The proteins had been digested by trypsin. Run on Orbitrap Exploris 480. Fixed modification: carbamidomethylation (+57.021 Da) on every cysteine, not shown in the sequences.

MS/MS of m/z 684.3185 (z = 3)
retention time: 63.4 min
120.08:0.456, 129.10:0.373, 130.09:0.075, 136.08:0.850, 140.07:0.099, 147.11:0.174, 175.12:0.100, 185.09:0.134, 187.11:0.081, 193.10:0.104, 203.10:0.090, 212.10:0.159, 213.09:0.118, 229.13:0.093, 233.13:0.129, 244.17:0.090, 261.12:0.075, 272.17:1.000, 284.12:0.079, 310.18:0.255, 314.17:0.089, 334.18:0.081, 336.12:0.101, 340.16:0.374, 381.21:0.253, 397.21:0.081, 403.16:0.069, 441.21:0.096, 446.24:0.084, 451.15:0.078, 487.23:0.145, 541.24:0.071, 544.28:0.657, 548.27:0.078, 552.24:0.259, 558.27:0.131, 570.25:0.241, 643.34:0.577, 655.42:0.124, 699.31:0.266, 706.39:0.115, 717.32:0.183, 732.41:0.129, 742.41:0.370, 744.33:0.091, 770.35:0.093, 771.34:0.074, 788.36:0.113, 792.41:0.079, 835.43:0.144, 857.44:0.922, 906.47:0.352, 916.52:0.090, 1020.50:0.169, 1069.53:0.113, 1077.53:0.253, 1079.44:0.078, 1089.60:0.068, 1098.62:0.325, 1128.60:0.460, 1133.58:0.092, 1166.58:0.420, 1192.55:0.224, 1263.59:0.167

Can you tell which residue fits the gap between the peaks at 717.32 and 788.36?
The residue mass of alanine (A) is 71.04, which matches the gap of 71.04.

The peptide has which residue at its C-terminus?
Lysine (K).

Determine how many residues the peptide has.
Residue count: 18.

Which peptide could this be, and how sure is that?
ETPNQFAADGYDVVYAYK (99%)

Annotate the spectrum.
y1 = 147.11 | y2 = 310.18 | y3 = 381.21 | y4 = 544.28 | y5 = 643.34 | y6 = 742.41 | y7 = 857.44 | y8 = 1020.50 | y9 = 1077.53 | y10 = 1192.55 | y11 = 1263.59 | b5 = 570.25 | b6 = 717.32 | b7 = 788.36 | y1-H2O = 129.10 | y1-NH3 = 130.09 | b2-H2O = 213.09 | b5-H2O = 552.24 | b6-H2O = 699.31 | b7-H2O = 770.35 | b7-NH3 = 771.34 | a2 = 203.10 | int. PN = 212.10 | int. DVV = 314.17 | int. VYA = 334.18 | int. DGY = 336.12 | int. PNQ = 340.16 | int. TPNQ = 441.21 | int. DGYD = 451.15 | int. PNQF = 487.23 | int. PNQFA = 558.27 | immonium F = 120.08 | immonium Y = 136.08

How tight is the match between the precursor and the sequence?
The deviation from the calculated m/z of 684.3179 is +0.8 ppm.

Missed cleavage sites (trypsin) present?
Zero missed sites.

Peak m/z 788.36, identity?
The signal at m/z 788.36 corresponds to b7, namely the first 7 residues (ETPNQFA), charge 1+.

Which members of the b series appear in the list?
b5, b6 and b7.